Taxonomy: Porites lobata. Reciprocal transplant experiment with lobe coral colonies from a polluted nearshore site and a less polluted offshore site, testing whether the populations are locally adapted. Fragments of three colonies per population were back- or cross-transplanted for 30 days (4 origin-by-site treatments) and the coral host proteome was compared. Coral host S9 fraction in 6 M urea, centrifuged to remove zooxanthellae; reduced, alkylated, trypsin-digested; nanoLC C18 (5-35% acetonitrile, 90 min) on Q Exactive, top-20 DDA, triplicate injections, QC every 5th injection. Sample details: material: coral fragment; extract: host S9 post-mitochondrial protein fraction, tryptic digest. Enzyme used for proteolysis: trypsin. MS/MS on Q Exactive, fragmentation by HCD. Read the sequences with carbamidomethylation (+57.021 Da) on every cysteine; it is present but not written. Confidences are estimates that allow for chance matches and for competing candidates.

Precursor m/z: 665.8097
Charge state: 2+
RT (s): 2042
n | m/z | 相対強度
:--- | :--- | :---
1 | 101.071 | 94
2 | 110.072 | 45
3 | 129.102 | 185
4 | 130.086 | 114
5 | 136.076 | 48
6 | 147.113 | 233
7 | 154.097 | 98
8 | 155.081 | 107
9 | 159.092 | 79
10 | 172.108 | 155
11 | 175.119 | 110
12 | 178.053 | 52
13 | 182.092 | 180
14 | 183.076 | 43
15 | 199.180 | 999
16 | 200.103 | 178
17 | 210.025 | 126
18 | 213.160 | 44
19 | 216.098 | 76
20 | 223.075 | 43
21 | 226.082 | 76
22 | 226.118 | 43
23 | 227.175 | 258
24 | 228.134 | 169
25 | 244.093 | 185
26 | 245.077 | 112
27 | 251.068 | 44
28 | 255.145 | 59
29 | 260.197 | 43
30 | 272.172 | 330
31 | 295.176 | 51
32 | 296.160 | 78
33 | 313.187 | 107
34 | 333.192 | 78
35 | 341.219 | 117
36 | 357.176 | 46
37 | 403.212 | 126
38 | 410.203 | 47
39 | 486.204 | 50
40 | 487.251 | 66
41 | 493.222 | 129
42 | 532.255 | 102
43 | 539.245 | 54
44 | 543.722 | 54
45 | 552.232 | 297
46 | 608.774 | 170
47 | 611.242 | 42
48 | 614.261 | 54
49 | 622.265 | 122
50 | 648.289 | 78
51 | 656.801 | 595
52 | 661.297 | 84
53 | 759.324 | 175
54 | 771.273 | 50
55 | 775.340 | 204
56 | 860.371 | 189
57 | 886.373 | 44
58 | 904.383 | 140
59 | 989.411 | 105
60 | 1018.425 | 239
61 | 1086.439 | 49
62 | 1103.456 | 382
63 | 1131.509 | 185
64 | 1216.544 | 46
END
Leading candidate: QALNENEEMPR
Confidence: 0.99
Alternative assignments: none close
Formula: C53H87N17O21S | Theoretical neutral mass: 1329.5983 Da | Explained intensity: 37% | Bonds covered: 9 of 10 | Protein's organism: Porites lobata | Neutral mass: 1329.605 Da | Stretches of unproven order: Q1-A2
Annotation: a1 at 101.071, a2 at 172.108, y1 at 175.119, b2-H2O at 182.092, b2-NH3 at 183.076, b2 at 200.103, y2-NH3 at 255.145, y2 at 272.172, b3-H2O at 295.176, b3-NH3 at 296.160, b3 at 313.187, internal-LNE at 357.176, y3 at 403.212, b4-NH3 at 410.203, y4 at 532.255, b5-NH3 at 539.245, precursor-H2O 2+ at 656.801, y5 at 661.297, y6 at 775.340, y7-H2O at 886.373, y7 at 904.383, y8 at 1018.425, y9 at 1131.509